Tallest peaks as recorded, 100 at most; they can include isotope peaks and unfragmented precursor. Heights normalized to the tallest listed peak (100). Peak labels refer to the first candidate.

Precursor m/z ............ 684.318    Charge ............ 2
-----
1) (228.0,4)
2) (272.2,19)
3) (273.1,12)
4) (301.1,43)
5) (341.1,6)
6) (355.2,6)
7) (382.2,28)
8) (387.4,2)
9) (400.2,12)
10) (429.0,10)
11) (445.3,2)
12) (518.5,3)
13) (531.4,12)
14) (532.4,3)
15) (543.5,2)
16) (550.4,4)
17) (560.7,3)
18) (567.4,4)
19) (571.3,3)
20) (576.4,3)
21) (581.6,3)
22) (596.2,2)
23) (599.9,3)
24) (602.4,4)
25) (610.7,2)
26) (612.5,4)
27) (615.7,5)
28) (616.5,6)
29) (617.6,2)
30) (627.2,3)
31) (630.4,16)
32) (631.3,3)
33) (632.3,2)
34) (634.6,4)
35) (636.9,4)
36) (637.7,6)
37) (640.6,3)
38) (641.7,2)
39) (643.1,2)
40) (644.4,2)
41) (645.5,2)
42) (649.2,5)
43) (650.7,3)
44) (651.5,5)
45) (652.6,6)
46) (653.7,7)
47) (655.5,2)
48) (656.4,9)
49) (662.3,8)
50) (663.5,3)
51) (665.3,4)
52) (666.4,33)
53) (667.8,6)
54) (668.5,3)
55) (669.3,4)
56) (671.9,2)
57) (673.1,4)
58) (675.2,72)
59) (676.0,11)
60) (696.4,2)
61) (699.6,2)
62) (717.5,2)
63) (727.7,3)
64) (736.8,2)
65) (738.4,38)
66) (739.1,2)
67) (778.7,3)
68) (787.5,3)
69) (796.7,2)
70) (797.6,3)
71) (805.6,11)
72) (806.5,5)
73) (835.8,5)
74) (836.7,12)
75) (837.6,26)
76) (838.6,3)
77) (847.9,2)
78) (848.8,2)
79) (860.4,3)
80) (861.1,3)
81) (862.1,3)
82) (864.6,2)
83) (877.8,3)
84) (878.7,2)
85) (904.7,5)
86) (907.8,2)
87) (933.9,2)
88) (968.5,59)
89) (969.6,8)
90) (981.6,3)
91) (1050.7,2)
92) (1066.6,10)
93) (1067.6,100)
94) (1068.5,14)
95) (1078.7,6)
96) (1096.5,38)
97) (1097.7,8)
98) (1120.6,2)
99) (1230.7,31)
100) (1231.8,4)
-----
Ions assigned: 272.2: y2 +SR[+10.0083]; 387.4: y3 +D; 550.4: y4 +Y; 738.4: y6 +ST; 837.6: y7 +V; 968.5: y8 +M; 1067.6: y9 +V; 1230.7: y10 +Y; 301.1: b2 +HY; 400.2: b3 +V; 531.4: b4 +M; 630.4: b5 +V; 717.5: b6 +S; 981.6: b8 +TY; 1096.5: b9 +D; 382.2: b3-18; 612.5: b5-18; 602.4: a5; 675.2: p-18^2; 631.3: b5 M+1; 838.6: y7 M+1; 969.6: y8 M+1; 1068.5: y9 M+1; 1097.7: b9 M+1; 1231.8: y10 M+1
First choice: HYVMVSTYDSR[+10.0083], confident, 99%
Modified residues: a heavy SILAC label on R11
Formula: C53[13C]6H88N12[15N]4O19S
Share of listed intensity explained: 62%
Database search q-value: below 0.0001
Source protein: Uncharacterized protein (NWMN_2048, A0A0H3KI18)
Stretches of unproven order: S10-R11

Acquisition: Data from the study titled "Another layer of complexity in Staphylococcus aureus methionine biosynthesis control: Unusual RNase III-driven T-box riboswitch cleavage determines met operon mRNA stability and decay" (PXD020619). Organism of origin: Staphylococcus aureus subsp. aureus str. Newman. The proteins underwent trypsin digestion. Dissociation method: CID. The fragment scans are low resolution (about ±0.5 m/z).